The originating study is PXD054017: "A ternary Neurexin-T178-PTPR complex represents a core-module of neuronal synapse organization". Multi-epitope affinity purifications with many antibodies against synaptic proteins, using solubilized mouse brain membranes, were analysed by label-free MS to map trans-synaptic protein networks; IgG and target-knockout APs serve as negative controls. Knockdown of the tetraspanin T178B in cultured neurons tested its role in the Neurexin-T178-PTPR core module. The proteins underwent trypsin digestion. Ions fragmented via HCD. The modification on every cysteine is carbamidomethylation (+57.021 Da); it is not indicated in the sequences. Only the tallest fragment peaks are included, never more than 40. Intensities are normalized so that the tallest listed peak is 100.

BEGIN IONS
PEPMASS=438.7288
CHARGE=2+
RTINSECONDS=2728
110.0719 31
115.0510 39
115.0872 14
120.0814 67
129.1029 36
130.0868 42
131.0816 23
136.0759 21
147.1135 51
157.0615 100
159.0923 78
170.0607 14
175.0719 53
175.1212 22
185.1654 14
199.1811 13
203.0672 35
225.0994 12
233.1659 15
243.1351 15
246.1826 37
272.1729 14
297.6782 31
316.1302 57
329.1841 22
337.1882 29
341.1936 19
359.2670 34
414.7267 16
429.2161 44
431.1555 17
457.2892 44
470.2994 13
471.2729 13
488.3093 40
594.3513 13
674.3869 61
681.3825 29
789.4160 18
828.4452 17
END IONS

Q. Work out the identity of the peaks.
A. {"147.1135": "y1+", "246.1826": "y2+", "359.2670": "y3+", "488.3093": "y4+", "674.3869": "y5+", "789.4160": "y6+", "203.0672": "b2+", "129.1029": "y1-H2O+", "130.0868": "y1-NH3+", "470.2994": "y4-H2O+", "329.1841": "y5-NH3++", "175.0719": "a2+", "429.2161": "int WEL", "431.1555": "int DWE", "159.0923": "Imm-W"}

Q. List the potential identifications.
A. SDWELVK
Reliability: confident

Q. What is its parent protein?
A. VPS10 domain-containing receptor SorCS2 (Sorcs2, Q9EPR5, Mus musculus), residues 632 to 638 (other genes whose proteins hold it: 1).

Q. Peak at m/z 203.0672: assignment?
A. It is b2+ at m/z 203.0672: the first 2 residues (SD), charge 1+.

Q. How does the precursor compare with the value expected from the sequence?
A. Theoretical m/z 438.7267; mass error +4.7 ppm.